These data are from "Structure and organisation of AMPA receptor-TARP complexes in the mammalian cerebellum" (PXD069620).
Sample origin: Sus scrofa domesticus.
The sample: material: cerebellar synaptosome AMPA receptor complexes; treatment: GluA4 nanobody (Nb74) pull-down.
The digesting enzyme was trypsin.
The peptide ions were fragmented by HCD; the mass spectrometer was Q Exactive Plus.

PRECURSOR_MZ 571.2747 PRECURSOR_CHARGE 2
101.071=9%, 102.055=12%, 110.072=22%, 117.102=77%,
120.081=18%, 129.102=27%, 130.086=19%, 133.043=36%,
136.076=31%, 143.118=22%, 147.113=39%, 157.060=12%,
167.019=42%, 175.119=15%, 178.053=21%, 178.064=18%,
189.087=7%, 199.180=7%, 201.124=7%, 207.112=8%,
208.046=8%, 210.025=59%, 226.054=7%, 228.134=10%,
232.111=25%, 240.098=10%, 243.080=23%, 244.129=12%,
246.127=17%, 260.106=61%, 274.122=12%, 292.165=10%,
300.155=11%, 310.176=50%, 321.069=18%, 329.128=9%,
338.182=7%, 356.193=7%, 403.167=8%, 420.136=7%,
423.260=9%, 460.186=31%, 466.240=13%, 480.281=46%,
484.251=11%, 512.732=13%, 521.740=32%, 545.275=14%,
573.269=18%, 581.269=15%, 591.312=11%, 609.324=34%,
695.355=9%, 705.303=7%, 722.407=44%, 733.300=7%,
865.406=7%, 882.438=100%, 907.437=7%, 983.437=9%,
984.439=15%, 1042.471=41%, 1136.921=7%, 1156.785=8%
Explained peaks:
147.113 y1
310.176 y2
423.260 y3
480.281 y4
609.324 y5
722.407 y6
882.438 y7
1042.471 y8
521.740 y8²⁺
260.106 b2
420.136 b3
129.102 y1-H2O
130.086 y1-NH3
292.165 y2-H2O
591.312 y5-H2O
865.406 y7-NH3
512.732 y8-H2O²⁺
232.111 a2
246.127 internal-C[Carbamidomethyl]I-CO
274.122 internal-C[Carbamidomethyl]I
300.155 internal-IEG
321.069 internal-C[Carbamidomethyl]C[Carbamidomethyl]
403.167 internal-C[Carbamidomethyl]IE
460.186 internal-C[Carbamidomethyl]IEG
102.055 Imm-E
133.043 Imm-C(cam)
136.076 Imm-Y
Match: VC[Carbamidomethyl]C[Carbamidomethyl]IEGIYK (confidence 99%)
PTMs: carbamidomethylation on C2 and carbamidomethylation on C3
Theoretical neutral mass: 1140.5308 Da
Precursor error: +3.6 ppm
Matched intensity: 57%
Cleavages seen: 8 of 8
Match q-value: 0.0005
From protein: Voltage-dependent calcium channel gamma-4 subunit (CACNG4, A0A4X1SUR3)
Precursor neutral mass: 1140.535 Da